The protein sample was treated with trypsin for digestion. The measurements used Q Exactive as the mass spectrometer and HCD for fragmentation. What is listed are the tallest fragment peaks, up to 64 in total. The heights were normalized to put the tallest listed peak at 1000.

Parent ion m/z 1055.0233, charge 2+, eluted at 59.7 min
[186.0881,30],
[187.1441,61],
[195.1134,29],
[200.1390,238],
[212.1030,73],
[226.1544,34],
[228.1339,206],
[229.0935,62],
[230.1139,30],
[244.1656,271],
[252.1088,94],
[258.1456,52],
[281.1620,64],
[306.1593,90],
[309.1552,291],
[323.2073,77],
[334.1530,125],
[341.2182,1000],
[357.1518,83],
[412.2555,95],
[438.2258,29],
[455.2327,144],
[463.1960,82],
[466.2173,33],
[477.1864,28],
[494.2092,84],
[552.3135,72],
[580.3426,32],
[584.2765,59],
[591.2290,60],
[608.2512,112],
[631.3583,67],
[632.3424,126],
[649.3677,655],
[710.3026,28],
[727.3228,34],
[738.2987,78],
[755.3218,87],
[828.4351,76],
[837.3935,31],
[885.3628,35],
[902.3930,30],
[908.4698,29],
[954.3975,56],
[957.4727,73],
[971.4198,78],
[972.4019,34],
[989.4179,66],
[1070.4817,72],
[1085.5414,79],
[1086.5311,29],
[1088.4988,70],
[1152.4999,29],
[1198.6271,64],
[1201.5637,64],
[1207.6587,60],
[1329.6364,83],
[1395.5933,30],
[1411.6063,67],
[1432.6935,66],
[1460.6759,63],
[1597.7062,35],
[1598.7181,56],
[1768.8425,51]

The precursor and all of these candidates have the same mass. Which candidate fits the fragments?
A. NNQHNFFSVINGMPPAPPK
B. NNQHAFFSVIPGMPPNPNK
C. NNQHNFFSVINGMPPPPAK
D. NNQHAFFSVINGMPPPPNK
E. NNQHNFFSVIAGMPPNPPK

E
b and y ions that find a matching peak: 15 for A, 3 for B, 12 for C, 7 for D and 18 for E.

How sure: 0.99
Identified fragments: 195.1134 [int PP], 212.1030 [int PN], 226.1544 [y2-H2O], 229.0935 [b2], 244.1656 [y2], 252.1088 [int HN], 309.1552 [int PPN], 323.2073 [y3-H2O], 341.2182 [y3], 357.1518 [b3], 466.2173 [a4], 477.1864 [b4-NH3], 494.2092 [b4], 552.3135 [y5], 591.2290 [b5-NH3], 608.2512 [b5], 632.3424 [y6-NH3], 649.3677 [y6], 727.3228 [a6], 738.2987 [b6-NH3], 755.3218 [b6], 885.3628 [b7-NH3], 902.3930 [b7], 908.4698 [y9], 971.4198 [b8-H2O], 972.4019 [b8-NH3], 989.4179 [b8], 1070.4817 [b9-H2O], 1088.4988 [b9], 1201.5637 [b10], 1207.6587 [y12], 1329.6364 [b12], 1460.6759 [b13], 1768.8425 [b16]